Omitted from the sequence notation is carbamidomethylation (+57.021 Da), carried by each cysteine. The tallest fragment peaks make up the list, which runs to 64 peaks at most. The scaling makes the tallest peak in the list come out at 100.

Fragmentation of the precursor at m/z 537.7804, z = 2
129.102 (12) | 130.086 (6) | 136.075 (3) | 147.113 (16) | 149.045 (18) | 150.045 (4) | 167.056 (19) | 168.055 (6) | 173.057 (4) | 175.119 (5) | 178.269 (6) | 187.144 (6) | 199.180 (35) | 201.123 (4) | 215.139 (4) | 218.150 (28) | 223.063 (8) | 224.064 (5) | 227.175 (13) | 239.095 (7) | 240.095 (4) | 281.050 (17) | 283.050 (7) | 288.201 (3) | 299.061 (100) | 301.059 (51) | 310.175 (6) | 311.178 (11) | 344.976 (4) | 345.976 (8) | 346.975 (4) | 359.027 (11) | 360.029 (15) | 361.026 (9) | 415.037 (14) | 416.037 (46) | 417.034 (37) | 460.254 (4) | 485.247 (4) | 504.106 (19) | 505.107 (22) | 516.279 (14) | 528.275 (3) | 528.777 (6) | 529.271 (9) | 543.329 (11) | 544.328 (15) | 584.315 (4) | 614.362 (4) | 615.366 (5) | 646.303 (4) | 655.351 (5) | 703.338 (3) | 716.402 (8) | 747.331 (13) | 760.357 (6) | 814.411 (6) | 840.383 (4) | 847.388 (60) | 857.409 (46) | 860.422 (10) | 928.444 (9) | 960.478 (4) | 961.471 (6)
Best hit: (carb)-VRGEVASDAK
Match confidence: toss-up
Measured neutral mass: 1073.546 Da
Fragment matches: y1-H2O = 129.10; y1-NH3 = 130.09; y1 = 147.11; y2-NH3 = 201.12; y2 = 218.15; b4 = 485.25; precursor-H2O²⁺ = 528.78; precursor-NH3²⁺ = 529.27; b5 = 584.32; b6 = 655.35; b8-NH3 = 840.38; b8 = 857.41; b9 = 928.44

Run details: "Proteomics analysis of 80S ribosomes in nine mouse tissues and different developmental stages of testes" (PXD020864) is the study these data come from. Origin (species): Mus musculus. 80S monosomes isolated; proteins extracted in urea buffer, trypsin digested, desalted on tC18 Sep-Pak; nanoLC (Easy-nLC 1200, PepMap C18 trap and 25 cm analytical column) coupled to Orbitrap Fusion Lumos. The digestion used trypsin. Instrument used: Orbitrap Fusion Lumos. Fragmentation used: HCD.